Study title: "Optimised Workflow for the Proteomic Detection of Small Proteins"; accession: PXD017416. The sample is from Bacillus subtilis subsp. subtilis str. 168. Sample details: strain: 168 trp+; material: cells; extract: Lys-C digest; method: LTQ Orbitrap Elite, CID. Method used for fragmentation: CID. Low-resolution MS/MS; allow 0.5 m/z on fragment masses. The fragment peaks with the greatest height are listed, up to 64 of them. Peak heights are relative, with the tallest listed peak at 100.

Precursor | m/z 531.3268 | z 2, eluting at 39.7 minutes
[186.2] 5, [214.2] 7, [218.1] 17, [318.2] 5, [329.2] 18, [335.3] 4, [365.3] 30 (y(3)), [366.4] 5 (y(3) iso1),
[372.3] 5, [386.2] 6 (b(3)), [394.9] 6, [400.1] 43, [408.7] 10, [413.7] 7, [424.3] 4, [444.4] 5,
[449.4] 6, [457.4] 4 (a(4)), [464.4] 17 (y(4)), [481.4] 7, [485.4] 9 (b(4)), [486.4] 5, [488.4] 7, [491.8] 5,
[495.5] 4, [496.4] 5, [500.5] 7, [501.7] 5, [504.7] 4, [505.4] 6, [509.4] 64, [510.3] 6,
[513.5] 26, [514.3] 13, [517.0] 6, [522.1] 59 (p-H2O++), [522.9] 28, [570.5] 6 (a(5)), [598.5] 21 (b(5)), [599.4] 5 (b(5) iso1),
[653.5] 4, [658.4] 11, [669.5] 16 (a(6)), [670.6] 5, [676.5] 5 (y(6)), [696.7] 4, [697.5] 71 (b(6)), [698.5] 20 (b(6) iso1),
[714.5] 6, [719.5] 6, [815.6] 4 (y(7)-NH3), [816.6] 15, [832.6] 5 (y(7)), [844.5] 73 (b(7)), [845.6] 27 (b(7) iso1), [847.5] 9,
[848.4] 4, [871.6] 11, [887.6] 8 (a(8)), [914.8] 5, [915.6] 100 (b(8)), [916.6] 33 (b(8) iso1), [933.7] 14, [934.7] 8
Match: TQRVLVFAK - 99%
Formula: C49H84N14O12 | Precursor error: -0.3 ppm | Matched intensity: 54% | Cleavages seen: 7 of 8 | Source protein: Large ribosomal subunit protein uL1 (rplA, Q06797) | Position in protein: 72-80 | Species: Bacillus subtilis | Measured neutral mass: 1060.639 Da | Order taken from the database: T1-Q2